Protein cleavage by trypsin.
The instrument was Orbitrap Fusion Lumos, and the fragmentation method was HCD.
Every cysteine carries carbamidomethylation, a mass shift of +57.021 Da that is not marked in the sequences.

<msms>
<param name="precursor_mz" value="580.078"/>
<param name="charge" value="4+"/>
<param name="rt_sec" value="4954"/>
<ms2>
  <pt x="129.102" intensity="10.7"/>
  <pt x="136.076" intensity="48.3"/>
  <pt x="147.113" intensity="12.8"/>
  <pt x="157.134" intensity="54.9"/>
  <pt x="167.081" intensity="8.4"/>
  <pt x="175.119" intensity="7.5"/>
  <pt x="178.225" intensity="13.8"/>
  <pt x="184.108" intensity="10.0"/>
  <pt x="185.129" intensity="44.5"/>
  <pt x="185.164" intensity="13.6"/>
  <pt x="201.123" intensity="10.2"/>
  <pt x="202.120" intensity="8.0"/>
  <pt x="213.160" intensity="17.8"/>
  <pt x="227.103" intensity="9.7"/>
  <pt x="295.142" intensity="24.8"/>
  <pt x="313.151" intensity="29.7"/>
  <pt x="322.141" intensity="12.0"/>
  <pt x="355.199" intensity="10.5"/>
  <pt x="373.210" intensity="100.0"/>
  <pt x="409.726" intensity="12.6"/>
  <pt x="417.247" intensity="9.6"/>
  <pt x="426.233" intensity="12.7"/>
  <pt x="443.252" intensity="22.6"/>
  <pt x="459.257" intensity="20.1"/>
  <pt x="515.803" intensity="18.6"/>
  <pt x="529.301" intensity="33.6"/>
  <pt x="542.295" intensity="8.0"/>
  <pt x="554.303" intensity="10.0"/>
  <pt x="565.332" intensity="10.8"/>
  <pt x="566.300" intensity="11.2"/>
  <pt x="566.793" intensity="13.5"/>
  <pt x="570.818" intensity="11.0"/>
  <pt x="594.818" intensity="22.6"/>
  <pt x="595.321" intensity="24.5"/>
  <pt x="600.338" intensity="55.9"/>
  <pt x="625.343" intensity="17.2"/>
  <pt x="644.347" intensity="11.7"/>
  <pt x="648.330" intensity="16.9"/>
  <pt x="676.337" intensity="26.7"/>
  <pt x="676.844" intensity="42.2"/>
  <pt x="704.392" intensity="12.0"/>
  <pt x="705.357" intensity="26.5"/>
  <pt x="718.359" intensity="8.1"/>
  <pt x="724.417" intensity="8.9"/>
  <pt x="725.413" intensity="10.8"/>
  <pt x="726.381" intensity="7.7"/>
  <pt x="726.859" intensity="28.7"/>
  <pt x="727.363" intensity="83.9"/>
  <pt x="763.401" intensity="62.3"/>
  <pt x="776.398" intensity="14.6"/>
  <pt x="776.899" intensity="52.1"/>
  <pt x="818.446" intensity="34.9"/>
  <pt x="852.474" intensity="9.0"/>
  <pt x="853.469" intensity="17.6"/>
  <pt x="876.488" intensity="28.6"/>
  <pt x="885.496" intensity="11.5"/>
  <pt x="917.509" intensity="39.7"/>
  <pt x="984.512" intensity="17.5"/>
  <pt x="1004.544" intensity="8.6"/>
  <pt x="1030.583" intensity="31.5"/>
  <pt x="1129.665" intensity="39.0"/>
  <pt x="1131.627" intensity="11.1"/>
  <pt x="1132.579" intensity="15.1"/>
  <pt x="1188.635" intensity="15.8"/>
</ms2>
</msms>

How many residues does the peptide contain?
It has 21 residues.

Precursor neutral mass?
With 1.00728 as the proton mass, (m/z − 1.00728) × 4 = 2316.283 Da.

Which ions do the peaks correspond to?
147.113 -> y1 +K, 373.210 -> y3 +PE, 529.301 -> y5 +GV, 600.338 -> y6 +A, 763.401 -> y7 +Y, 876.488 -> y8 +L, 1004.544 -> y9 +Q, 1188.635 -> y11 +PS, 594.818 -> y11++, 644.347 -> y12++ +V, 542.295 -> b5, 705.357 -> b6 +Y, 818.446 -> b7 +L, 409.726 -> b7++, 917.509 -> b8 +V, 459.257 -> b8++, 1030.583 -> b9 +L, 515.803 -> b9++, 1129.665 -> b10 +V, 565.332 -> b10++, 129.102 -> y1-H2O, 355.199 -> y3-H2O, 185.164 -> int LV-CO, 213.160 -> int LV, 227.103 -> int PE, 295.142 -> int PSQ-H2O, 313.151 -> int PSQ, 426.233 -> int PSQL, 136.076 -> Imm-Y, 595.321 -> y11++ isotope

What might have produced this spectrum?
TSKPQYLVLVPSQLYAGVPEK
Chance of being right: 99%
Also possible: n/a

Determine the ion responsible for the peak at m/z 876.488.
m/z 876.488 = y8; the last 8 residues (LYAGVPEK), charge 1+.

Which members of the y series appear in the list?
y1, y3, y5, y6, y7, y8, y9, y11 and y12.

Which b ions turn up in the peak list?
b5, b6, b7, b8, b9 and b10.

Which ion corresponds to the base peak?
m/z 373.210 = y3; the last 3 residues (PEK), charge 1+.